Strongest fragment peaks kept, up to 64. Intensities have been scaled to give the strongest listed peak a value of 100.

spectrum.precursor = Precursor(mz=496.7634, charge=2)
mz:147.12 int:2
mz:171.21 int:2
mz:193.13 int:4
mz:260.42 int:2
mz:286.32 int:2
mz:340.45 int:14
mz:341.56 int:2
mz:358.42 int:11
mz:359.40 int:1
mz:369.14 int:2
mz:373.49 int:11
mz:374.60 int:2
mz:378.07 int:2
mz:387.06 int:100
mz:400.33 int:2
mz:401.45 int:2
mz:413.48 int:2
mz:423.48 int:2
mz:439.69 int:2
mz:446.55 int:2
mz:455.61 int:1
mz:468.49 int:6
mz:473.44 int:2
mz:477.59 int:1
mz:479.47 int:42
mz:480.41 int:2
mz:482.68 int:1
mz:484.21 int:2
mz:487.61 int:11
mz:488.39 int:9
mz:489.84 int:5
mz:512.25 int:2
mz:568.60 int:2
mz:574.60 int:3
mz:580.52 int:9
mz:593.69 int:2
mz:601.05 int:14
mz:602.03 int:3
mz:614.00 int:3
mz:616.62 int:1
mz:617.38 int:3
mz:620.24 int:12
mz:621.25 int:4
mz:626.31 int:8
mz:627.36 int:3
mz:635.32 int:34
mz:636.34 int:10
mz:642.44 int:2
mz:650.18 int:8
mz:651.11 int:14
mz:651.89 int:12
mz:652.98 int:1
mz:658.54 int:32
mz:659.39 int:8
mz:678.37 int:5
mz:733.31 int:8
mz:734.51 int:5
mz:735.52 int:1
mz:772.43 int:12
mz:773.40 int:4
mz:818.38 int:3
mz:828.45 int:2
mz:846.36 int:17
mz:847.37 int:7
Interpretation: GYHFDLIK
ID confidence: 99%
Modified residues: none
Chemical formula: C48H69N11O12
Precursor error: -0.5 ppm
Explained intensity: 51%
Cleavages seen: 6 of 7
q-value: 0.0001
Protein's organism: Bemisia tabaci
Observed mass: 991.512 Da
Order not shown by the fragments: F4-D5
What each peak is: 147.12 y1; 193.13 a2; 358.42 b3 or b6-H2O²⁺; 373.49 y3; 374.60 y3 M+1; 387.06 y6²⁺; 468.49 y7²⁺; 487.61 prec-H2O²⁺; 617.38 y5-H2O; 620.24 b5; 621.25 b5 M+1; 635.32 y5; 636.34 y5 M+1; 733.31 b6; 772.43 y6; 773.40 y6 M+1; 818.38 a7; 846.36 b7; 847.37 b7 M+1

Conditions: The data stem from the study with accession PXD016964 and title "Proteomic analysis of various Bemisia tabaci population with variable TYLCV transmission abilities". Sample organism: Bemisia tabaci. Experimental condition: material: whole adult insects; medium: cotton seedlings. Enzymatic digestion was performed using trypsin. The mass spectrometer was LTQ Orbitrap Velos. Fragment masses are of low resolution, good to about 0.5 m/z.